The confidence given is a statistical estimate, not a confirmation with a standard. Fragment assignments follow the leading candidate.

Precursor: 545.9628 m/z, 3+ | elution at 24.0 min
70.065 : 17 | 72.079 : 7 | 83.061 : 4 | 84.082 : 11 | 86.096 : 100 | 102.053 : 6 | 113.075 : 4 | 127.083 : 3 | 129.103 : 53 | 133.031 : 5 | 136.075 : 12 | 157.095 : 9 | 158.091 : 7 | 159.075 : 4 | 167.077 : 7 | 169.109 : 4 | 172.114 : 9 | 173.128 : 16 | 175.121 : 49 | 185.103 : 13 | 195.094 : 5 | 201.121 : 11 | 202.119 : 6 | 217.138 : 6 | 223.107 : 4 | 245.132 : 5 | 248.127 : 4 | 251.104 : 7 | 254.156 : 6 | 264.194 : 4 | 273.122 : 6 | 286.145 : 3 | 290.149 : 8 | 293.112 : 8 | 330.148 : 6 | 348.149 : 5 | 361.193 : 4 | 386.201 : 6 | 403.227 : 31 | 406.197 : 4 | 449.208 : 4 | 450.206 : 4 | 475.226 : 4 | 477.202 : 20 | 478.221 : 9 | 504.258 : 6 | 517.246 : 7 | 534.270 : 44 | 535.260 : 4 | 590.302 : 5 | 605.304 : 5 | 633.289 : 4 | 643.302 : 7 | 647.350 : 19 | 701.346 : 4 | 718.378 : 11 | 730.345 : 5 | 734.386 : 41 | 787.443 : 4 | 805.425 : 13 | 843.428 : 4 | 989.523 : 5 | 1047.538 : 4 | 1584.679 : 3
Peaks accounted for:
70.065  P immonium
84.082  K-NH3 immonium
86.096  L/I immonium
102.053  E immonium
136.075  Y immonium
158.091  y1-NH3
159.075  internal AS
173.128  internal SL-CO
175.121  y1
201.121  internal SL
202.119  y3²⁺
217.138  internal LM-CO
223.107  internal SY-CO
245.132  internal LM
251.104  internal SY
273.122  y2-NH3
290.149  y2
293.112  internal YE
330.148  internal PSY-H2O
348.149  internal PSY
386.201  y3-NH3
403.227  y3
406.197  internal YEI
477.202  internal PSYE
517.246  y4-NH3
534.270  y4
647.350  y5
701.346  b6-NH3
718.378  b6
734.386  y6
787.443  y7-H2O
805.425  y7
989.523  b9
1047.538  y9
Top hit: LKPSYEIASLMLDR
Confidence: 98%
Competing matches: n/a
Chemical formula: C73H122N18O22S | Calculated mass: 1634.8702 Da | Precursor mass error: -2.2 ppm | Share of listed intensity explained: 71% | Bonds covered: 9 of 13 | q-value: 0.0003 | Organism: Apis mellifera | Precursor neutral mass: 1634.867 Da

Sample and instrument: The biological source of the sample is Apis mellifera. The study catalogues the proteins of honeybee sperm. Sperm was separated from seminal fluid of pooled ejaculates from sexually mature males and analysed by 2D PAGE with LC-MS of spots and by gel-free MudPIT. The sample: material: sperm; time: adult male, 2-3 weeks after emergence; method: MudPIT, strong cation exchange then C18, Agilent QTOF. Digest: trypsin.